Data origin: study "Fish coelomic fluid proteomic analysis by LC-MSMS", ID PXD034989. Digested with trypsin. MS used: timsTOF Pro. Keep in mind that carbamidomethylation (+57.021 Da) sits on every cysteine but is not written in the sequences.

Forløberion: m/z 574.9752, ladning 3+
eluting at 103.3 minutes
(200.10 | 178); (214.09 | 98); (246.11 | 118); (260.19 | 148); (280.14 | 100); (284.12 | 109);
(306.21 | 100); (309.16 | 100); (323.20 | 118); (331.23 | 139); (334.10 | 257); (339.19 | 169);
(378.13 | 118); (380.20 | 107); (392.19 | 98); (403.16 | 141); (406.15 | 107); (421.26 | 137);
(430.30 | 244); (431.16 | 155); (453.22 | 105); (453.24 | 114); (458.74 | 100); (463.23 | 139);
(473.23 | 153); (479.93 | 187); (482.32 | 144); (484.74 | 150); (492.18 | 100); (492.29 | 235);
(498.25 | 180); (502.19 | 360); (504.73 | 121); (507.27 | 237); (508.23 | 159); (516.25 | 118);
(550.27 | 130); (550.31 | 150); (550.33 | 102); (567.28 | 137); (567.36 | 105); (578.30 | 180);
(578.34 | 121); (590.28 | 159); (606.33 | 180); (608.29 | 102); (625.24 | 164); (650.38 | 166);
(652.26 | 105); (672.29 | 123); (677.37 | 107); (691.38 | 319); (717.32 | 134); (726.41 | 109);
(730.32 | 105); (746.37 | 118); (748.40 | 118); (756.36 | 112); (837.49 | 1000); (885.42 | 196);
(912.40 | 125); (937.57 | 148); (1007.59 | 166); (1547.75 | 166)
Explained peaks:
mz,ion
260.19,y2
331.23,y3
430.30,y4
567.36,y5
837.49,y9
1007.59,y11
498.25,b5
550.33,y5-NH3
200.10,internal-AGA
280.14,internal-AAH
284.12,internal-APD
334.10,internal-DM(ox)A
421.26,internal-HVAI
431.16,internal-APDM(ox)
Hits: {"ITAPDM(ox)AAVAGAAHVAIK": "90%"}
Modifications: oxidation on M6 | Molecular formula: C75H127N21O23S | Matched intensity: 30% | Cleavages seen: 7 of 17 | Precursor neutral mass: 1721.904 Da | Order not fixed by the main ion series: I1-D5, M6-A7, A8-V9, A10-A13, I17-K18